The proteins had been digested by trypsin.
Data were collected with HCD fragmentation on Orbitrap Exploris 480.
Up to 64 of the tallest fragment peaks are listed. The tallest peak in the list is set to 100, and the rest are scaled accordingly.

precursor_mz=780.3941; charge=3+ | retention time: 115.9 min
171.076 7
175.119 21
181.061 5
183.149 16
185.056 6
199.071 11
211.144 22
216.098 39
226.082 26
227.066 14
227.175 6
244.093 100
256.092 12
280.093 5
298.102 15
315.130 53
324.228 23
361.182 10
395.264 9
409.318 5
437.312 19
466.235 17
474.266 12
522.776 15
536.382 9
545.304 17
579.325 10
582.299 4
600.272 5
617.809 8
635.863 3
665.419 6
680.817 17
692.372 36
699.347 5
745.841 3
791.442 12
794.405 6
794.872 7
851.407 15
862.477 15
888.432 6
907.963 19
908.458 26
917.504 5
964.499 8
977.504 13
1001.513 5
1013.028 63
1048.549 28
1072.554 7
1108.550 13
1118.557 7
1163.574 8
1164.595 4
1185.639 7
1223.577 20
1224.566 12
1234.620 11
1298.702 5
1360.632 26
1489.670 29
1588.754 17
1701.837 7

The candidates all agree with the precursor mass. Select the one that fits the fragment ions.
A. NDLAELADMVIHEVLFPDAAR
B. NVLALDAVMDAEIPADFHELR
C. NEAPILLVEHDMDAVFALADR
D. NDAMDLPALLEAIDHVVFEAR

C, namely NEAPILLVEHDMDAVFALADR. Ion types: b and y; matched: 1 for A, 1 for B, 23 for C and 1 for D.

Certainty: 0.99
Interpreted peaks:
m/z 175.119: y1
m/z 183.149: int PI-28
m/z 211.144: int PI
m/z 216.098: a2
m/z 226.082: b2-18
m/z 227.066: b2-17
m/z 227.175: int IL
m/z 244.093: b2
m/z 298.102: b3-17
m/z 315.130: b3
m/z 324.228: int PIL
m/z 361.182: y3
m/z 395.264: int APIL
m/z 437.312: int PILL
m/z 474.266: y4
m/z 536.382: int PILLV
m/z 545.304: y5
m/z 665.419: int PILLVE
m/z 680.817: y12(2+)
m/z 692.372: y6
m/z 791.442: y7
m/z 794.872: y14(2+)
m/z 851.407: y15(2+)
m/z 862.477: y8
m/z 907.963: y16(2+)
m/z 908.458: y16(2+)+i
m/z 964.499: y17(2+)
m/z 977.504: y9
m/z 1013.028: y18(2+)
m/z 1048.549: y19(2+)
m/z 1108.550: y10
m/z 1223.577: y11
m/z 1360.632: y12
m/z 1489.670: y13
m/z 1588.754: y14
m/z 1701.837: y15